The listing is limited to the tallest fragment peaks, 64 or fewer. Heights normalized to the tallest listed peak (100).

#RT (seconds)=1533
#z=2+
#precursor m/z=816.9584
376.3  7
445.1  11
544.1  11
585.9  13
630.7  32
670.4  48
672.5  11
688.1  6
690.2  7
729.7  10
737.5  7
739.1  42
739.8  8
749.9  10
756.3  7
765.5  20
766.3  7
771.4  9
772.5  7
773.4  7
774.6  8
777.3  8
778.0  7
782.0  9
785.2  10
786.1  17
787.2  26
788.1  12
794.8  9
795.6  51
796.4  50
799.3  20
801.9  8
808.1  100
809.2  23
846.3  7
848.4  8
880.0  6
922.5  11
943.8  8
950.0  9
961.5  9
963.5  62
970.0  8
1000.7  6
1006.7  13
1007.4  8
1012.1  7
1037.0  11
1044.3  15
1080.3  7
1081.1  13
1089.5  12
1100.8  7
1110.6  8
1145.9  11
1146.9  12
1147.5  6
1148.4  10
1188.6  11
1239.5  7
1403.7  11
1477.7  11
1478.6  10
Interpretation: (+229.16)-SQVQSSYTFK(+229.16)
Estimated confidence: almost certain, 98%
Modifications: a TMT 6/10/11-plex tag on the N-terminus and a TMT 6/10/11-plex tag on K10
Elemental formula: C68[13C]8H119N15[15N]2O22
Monoisotopic mass: 1631.8925 Da
Intensity explained: 21%
Precursor neutral mass: 1631.902 Da
Residues whose order the peaks leave open: S1-Q2, Y7-T8
Interpreted peaks:
parent-18^2+: 808.1
y8-18^2+: 585.9
y7: 1089.5
b4: 672.5
y8: 1188.6
b3: 544.1
b2: 445.1
y6: 961.5
b8: 1110.6
y1: 376.3
b9-18: 1239.5
b6: 846.3

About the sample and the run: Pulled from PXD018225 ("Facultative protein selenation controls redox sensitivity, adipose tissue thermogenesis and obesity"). Source organism: Mus musculus. The protease here was trypsin. Setup: LTQ Orbitrap Velos, CID. Low-resolution MS/MS; allow 0.5 m/z on fragment masses.